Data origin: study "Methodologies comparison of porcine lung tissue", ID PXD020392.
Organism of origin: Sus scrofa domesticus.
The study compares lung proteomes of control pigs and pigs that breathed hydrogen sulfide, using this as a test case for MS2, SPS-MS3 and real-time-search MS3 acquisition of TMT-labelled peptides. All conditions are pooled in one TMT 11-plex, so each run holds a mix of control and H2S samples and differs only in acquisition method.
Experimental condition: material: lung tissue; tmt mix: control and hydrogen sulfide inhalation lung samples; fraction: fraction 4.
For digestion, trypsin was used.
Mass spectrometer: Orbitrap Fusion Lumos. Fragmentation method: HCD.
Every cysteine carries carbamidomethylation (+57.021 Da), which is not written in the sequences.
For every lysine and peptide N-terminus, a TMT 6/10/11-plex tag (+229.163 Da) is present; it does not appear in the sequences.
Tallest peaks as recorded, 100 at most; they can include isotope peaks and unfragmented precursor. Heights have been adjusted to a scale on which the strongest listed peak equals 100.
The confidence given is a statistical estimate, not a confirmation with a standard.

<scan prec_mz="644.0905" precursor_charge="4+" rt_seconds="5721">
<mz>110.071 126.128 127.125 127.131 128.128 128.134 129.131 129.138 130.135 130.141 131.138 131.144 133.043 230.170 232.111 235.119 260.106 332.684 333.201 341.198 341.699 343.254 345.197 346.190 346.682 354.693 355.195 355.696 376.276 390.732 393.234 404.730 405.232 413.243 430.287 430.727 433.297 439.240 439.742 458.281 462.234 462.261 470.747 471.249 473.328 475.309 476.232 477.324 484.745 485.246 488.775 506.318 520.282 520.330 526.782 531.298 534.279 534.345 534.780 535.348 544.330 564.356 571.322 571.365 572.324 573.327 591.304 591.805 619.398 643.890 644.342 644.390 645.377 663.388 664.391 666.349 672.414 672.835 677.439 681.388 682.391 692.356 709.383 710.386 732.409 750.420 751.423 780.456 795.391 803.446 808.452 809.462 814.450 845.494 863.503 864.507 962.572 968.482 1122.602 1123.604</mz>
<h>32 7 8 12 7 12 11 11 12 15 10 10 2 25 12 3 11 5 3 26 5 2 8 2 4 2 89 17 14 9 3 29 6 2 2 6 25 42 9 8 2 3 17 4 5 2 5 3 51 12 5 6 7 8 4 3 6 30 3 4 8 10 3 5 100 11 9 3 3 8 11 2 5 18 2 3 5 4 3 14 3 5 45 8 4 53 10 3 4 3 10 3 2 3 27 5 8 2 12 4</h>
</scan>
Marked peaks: 376.276 (y1), 433.297 (y2), 520.330 (y3), 619.398 (y4), 343.254 (b1), 571.365 (b3), 672.414 (b4), 462.261 (b6++), 526.782 (b7++), 591.304 (b8++), 672.835 (b9++), 110.071 (imm(H)), 230.170 (tag ion), 126.128 (tag reporter), 127.125 (tag reporter), 127.131 (tag reporter), 128.128 (tag reporter), 128.134 (tag reporter), 129.131 (tag reporter), 129.138 (tag reporter), 130.135 (tag reporter), 130.141 (tag reporter), 131.138 (tag reporter), 131.144 (tag reporter), 591.805 (b8++ M+1)
Sequence: IVETHNEEYPHTFQVSGK
How sure: 90%
PTMs: only the fixed ones; Error: +0.1 ppm; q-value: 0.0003; Neutral mass: 2572.333 Da; Residues the ladder does not order: V2-E3, H5-N6, P10-Q14
Probably co-isolated: DLNHVCVISETGK/3 at m/z 644.02, with 458.281 (b2), 534.345 (y3), 572.324 (b3), 663.388 (y4), 709.383 (b4), 750.420 (y5), 808.452 (b5), 863.503 (y6), 962.572 (y7), 968.482 (b6), 1122.602 (y8)